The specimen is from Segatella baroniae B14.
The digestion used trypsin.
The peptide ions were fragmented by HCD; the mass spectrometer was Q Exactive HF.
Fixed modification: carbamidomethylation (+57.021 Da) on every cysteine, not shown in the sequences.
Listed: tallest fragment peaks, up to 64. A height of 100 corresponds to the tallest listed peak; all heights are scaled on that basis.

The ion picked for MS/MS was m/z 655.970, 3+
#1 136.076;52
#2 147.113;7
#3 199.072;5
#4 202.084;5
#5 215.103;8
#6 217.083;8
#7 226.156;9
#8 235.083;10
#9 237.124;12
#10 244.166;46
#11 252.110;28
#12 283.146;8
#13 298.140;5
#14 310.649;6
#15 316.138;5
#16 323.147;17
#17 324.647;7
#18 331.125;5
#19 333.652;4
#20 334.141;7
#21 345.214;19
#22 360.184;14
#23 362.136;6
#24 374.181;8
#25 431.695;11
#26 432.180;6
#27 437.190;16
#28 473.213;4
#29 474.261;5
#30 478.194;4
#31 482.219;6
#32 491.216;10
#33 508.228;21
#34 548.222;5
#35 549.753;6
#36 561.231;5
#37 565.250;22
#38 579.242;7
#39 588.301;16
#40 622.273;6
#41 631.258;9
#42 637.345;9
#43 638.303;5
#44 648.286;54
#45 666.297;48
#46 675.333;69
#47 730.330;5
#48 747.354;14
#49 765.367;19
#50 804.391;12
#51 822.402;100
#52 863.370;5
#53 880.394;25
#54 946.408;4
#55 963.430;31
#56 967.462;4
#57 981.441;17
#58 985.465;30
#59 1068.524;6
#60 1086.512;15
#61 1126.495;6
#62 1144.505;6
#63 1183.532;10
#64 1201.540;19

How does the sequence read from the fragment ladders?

Neutral mass 1964.888 Da (precursor m/z 655.970, 3+).

y ladder (C-terminus first), start = water + proton (19.018):
y1 147.113: +128.095 = K
y2 244.166: +97.053 = P
y3 345.214: +101.048 = T
y4 474.261: +129.047 = E
y5 588.301: +114.040 = N
y6 675.333: +87.032 = S
y7 822.402: +147.069 = F
y8 985.465: +163.063 = Y
y9 1086.512: +101.047 = T
y10 1201.540: +115.028 = D
From the final y ion to the full peptide (MH+): 764.36 = a stretch that the mass alone does not identify

The b ions, taken from the N-terminus, build up from a proton (1.007):
b2 252.110: +251.103 = a mass that would fit H + N
b3 323.147: +71.037 = A
b4 437.190: +114.043 = N
b5 508.228: +71.038 = A
b6 565.250: +57.022 = G
b7 666.297: +101.047 = T
b8 765.367: +99.070 = V
b9 880.394: +115.027 = D
b10 981.441: +101.047 = T
b11 1144.505: +163.064 = Y

These steps get as far as (251.103 Da)ANAGTVDTYFSNETPK, leaving the gaps open.

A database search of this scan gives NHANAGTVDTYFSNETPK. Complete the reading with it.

Gap 251.103 -> NH (251.102)
Whole peptide: calculated 1964.886 Da, measured 1964.888.

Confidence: near certain, 99%
Annotation: 147.113: y1, 244.166: y2, 345.214: y3, 474.261: y4, 588.301: y5, 675.333: y6, 822.402: y7, 985.465: y8, 1086.512: y9, 1201.540: y10, 252.110: b2, 323.147: b3, 437.190: b4, 508.228: b5, 565.250: b6, 666.297: b7, 333.652: b7^2, 765.367: b8, 880.394: b9, 981.441: b10, 1144.505: b11, 226.156: y2-H2O, 804.391: y7-H2O, 967.462: y8-H2O, 1183.532: y10-H2O, 235.083: b2-NH3, 548.222: b6-NH3, 648.286: b7-H2O, 324.647: b7-H2O^2, 747.354: b8-H2O, 374.181: b8-H2O^2, 863.370: b9-NH3, 431.695: b9-H2O^2, 963.430: b10-H2O, 482.219: b10-H2O^2, 1126.495: b11-H2O, 638.303: a7, 199.072: int DT-H2O, 202.084: int SN, 215.103: int VD, 217.083: int DT, 331.125: int SNE, 478.194: int FSNE, 136.076: Imm-Y